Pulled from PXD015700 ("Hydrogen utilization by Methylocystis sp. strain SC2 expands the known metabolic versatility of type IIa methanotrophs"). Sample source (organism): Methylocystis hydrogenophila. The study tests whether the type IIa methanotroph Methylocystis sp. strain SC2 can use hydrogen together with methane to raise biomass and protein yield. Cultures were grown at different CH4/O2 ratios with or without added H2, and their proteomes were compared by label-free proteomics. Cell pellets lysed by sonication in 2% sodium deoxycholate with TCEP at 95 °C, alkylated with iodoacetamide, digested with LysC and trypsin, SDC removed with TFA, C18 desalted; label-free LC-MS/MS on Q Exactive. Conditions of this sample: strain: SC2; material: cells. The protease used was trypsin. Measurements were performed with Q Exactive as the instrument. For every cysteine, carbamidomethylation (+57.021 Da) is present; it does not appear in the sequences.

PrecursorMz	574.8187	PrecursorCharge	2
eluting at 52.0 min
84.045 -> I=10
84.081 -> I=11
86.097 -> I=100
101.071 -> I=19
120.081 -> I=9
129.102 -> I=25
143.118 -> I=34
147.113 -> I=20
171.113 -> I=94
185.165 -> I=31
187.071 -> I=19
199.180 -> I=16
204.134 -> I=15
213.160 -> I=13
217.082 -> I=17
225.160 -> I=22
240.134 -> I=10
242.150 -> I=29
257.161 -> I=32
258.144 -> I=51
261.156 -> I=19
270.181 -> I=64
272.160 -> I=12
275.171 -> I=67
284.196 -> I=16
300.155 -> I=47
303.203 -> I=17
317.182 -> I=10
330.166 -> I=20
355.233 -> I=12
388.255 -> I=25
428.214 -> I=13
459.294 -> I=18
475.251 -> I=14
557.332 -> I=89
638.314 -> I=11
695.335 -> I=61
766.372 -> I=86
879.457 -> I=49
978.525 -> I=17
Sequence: VAVIAGYGDVGK (prob. 0.99)
Modified residues: none; Chemical formula: C52H85N13O16; Theoretical neutral mass: 1147.6237 Da; Error: -0.8 ppm; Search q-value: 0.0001; Precursor neutral mass: 1147.623 Da
Fragment matches: 86.097 Imm-L/I, 171.113 b2, 766.372 y8, 270.181 b3, 695.335 y7, 879.457 y9, 143.118 a2, 185.165 internal VI-CO, 242.150 internal IAG, 129.102 y1-H2O, 147.113 y1, 303.203 y3, 978.525 y10, 284.196 internal AVI, 204.134 y2, 475.251 y5, 213.160 internal VI, 355.233 internal AVIA, 84.081 Imm-K-NH3, 638.314 y6